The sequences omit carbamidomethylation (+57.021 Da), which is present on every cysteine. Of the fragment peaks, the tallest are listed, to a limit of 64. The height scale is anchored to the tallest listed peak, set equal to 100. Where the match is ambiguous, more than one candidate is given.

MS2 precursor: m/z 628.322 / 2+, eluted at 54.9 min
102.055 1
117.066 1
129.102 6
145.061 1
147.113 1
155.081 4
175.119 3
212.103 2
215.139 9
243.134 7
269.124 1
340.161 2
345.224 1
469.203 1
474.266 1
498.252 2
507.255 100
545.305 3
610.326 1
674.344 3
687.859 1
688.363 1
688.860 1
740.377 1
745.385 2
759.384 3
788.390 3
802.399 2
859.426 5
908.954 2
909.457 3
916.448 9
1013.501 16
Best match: LEPGGGAEAQ[Deamidated]AVR
Confidence: 0.99
Runners-up: n/a
Mods: deamidation on Q10; Backbone bonds with an ion: 10 of 12; Protein match: Filamin-C (FLNC, Q14315); Protein positions: 1015-1027; Organism: Homo sapiens; Residues the ladder does not order: L1-E2, A11-V12
Marked peaks:
y1 +R: 175.12
y3 +AV: 345.22
y4 +Q[Deamidated]: 474.27
y5 +A: 545.31
y6 +E: 674.34
y7 +A: 745.39
y8 +G: 802.40
y9 +G: 859.43
y10 +G: 916.45
y11 +P: 1013.50
y11++: 507.26
b2 +LE: 243.13
y11-H2O++: 498.25
a2: 215.14
int. PG: 155.08
int. PGG: 212.10
int. PGGG: 269.12
int. PGGGA: 340.16
int. PGGGAE: 469.20
E immonium: 102.06

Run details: Sample source (organism): Homo sapiens. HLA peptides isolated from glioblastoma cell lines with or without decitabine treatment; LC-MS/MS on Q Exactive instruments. Sample conditions: material: glioblastoma cell line cells. Fragmentation used: HCD.